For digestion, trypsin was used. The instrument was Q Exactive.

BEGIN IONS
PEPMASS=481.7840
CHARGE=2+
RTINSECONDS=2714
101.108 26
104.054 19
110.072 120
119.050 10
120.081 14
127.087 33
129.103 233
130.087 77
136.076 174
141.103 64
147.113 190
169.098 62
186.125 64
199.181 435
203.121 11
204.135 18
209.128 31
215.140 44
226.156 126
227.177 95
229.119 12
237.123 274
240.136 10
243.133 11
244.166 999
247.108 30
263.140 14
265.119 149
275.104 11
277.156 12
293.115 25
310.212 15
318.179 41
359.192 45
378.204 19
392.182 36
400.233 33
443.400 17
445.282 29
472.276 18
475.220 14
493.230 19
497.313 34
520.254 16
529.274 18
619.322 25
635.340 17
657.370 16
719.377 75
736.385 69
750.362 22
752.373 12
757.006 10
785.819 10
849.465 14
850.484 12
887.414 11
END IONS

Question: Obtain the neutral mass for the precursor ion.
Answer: With 1.00728 as the proton mass, (m/z − 1.00728) × 2 = 961.553 Da.

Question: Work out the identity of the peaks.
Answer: {"147.11": "y1", "244.17": "y2", "359.19": "y3", "472.28": "y4", "635.34": "y5", "318.18": "y5^2", "736.39": "y6", "849.47": "y7", "227.18": "b2", "129.10": "y1-H2O", "130.09": "y1-NH3", "226.16": "y2-H2O", "310.21": "b3-H2O", "199.18": "a2", "215.14": "internal-LT", "229.12": "internal-LD", "237.12": "internal-TY-CO", "247.11": "internal-TY-H2O", "265.12": "internal-TY", "277.16": "internal-YL", "378.20": "internal-LTY", "392.18": "internal-YLD", "493.23": "internal-TYLD", "101.11": "Imm-K", "136.08": "Imm-Y"}

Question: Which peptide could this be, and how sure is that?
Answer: LLTYLDPK, probability 0.99